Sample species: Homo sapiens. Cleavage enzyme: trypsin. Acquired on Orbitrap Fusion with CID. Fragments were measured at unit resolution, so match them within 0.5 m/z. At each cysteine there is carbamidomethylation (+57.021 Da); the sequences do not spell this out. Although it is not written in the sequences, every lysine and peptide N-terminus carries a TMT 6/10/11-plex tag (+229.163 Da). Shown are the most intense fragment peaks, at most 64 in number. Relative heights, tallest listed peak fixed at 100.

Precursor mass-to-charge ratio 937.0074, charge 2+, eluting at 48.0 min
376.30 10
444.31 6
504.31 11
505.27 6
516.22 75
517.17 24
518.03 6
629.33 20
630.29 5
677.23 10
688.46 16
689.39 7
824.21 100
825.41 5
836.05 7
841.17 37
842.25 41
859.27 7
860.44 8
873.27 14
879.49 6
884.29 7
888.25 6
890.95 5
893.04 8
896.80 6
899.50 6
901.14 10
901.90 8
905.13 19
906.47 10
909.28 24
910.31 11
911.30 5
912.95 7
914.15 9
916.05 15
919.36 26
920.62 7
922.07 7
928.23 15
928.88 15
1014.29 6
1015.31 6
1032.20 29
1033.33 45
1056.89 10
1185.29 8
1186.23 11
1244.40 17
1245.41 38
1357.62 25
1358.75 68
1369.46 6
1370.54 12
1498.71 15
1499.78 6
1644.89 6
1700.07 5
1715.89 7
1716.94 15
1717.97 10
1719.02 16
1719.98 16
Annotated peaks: y1 +K = 376.30 | y2 +Q = 504.31 | y4 +AL = 688.46 | y9 = 1244.40 | y10 +L = 1357.62 | b4 = 516.22 | b5 +L = 629.33 | b7 +PN[Deamidated] = 841.17 | b10 +SQE = 1185.29 | b12 +AL = 1369.46 | y7-H2O = 1014.29 | b7-NH3 = 824.21 | b4 iso1 = 517.17 | b5 iso1 = 630.29 | y4 iso1 = 689.39 | b7-NH3 iso1 = 825.41
Shortlist:
* GGGDLPN[Deamidated]SQEALQK: very high
Elemental formula: C74[13C]8H135N19[15N]2O28
Calculated monoisotopic mass: 1871.9995 Da
Precursor mass error: +0.4 ppm
Share of listed intensity explained: 36%
Bonds covered: 6 of 13
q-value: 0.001
Organism: Homo sapiens
Observed mass: 1872.000 Da